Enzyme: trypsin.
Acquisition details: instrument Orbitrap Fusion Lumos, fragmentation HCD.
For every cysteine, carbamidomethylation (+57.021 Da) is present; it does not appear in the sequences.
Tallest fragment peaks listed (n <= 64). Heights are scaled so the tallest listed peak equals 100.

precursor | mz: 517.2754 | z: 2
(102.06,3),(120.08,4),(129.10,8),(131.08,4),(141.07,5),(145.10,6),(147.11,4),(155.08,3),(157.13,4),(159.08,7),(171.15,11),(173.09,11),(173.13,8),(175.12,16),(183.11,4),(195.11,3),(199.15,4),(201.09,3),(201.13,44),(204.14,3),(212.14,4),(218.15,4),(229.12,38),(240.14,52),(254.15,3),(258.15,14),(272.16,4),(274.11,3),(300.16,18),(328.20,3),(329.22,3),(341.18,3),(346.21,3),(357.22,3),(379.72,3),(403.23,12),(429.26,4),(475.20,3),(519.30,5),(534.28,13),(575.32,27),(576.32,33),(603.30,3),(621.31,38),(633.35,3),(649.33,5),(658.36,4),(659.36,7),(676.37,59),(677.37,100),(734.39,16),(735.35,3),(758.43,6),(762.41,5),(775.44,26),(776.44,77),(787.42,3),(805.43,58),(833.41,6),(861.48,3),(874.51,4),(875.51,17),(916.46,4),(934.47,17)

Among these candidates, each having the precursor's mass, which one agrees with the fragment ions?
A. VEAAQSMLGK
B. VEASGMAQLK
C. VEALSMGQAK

VEALSMGQAK, listed as C. b and y ions matched: 7 for A, 6 for B and 11 for C.

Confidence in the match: 99%
Peak labels: 102.06 (imm E), 129.10 (y_1-H2O), 147.11 (y_1), 201.13 (a_2), 218.15 (y_2), 229.12 (b_2), 272.16 (a_3), 300.16 (b_3), 328.20 (y_3-H2O), 346.21 (y_3), 403.23 (y_4), 534.28 (y_5), 603.30 (y_6-H2O), 621.31 (y_6), 734.39 (y_7), 787.42 (y_8-H2O), 805.43 (y_8), 916.46 (y_9-H2O), 934.47 (y_9)
Probable second peptide in the scan: GTVVTGTLER, charge 2, m/z 516.79; its peaks: 159.08 (b_2), 175.12 (y_1), 258.15 (b_3), 357.22 (b_4), 575.32 (y_5), 676.37 (y_6), 775.44 (y_7), 874.51 (y_8)